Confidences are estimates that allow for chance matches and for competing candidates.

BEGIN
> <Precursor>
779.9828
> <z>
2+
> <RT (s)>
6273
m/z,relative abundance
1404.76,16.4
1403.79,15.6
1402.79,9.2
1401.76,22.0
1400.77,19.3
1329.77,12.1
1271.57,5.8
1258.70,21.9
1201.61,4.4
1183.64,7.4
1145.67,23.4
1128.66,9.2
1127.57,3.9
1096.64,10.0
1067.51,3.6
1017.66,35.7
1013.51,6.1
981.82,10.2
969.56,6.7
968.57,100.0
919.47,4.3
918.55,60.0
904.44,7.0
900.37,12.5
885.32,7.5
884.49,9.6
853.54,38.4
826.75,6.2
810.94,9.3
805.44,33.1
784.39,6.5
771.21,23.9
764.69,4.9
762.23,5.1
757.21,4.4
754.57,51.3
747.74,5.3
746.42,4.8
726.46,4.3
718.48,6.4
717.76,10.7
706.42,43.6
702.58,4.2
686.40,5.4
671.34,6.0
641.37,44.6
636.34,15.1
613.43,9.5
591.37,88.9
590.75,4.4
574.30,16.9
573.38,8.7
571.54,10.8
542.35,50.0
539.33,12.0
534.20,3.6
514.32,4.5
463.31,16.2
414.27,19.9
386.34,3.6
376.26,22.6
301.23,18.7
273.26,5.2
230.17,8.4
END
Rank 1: (+229.16)-ALQVLVDQSK(+229.16) - 99%
Chemical formula: C64[13C]8H125N15[15N]2O20; Monoisotopic mass: 1557.9496 Da; Mass error: +0.9 ppm; Intensity explained: 73%; Bonds covered: 9 of 9; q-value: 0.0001; Taxon: Homo sapiens; Precursor neutral mass: 1557.951 Da
Fragment ions: {"273.26": "a1", "301.23": "b1", "376.26": "y1", "386.34": "a2", "414.27": "b2", "463.31": "y2", "514.32": "a3", "542.35": "b3", "573.38": "y3-H2O or y8^2", "574.30": "y3-NH3", "591.37": "y3", "613.43": "a4", "641.37": "b4", "706.42": "y4", "726.46": "a5", "754.57": "b5", "771.21": "parent-H2O^2", "805.44": "y5", "853.54": "b6", "918.55": "y6", "919.47": "y6 iso1", "968.57": "b7", "969.56": "b7 iso1", "1017.66": "y7", "1096.64": "b8", "1127.57": "y8-H2O", "1128.66": "y8-NH3", "1145.67": "y8", "1183.64": "b9", "1258.70": "y9"}

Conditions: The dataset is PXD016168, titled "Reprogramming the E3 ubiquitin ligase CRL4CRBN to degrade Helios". Taxon: Homo sapiens. Conditions of this sample: run type: fraction series; strain: Jurkat; material: cells; health: T-cell acute lymphoblastic leukemia cell line; time: 4 hours; tmt channels: vehicle (DMSO) x3, ALV1 1 µM, ALV2 1 µM; fraction: 6. Protein digestion was performed with trypsin. Instrument: Orbitrap Fusion Lumos, CID. Fragment masses are of low resolution, good to about 0.5 m/z.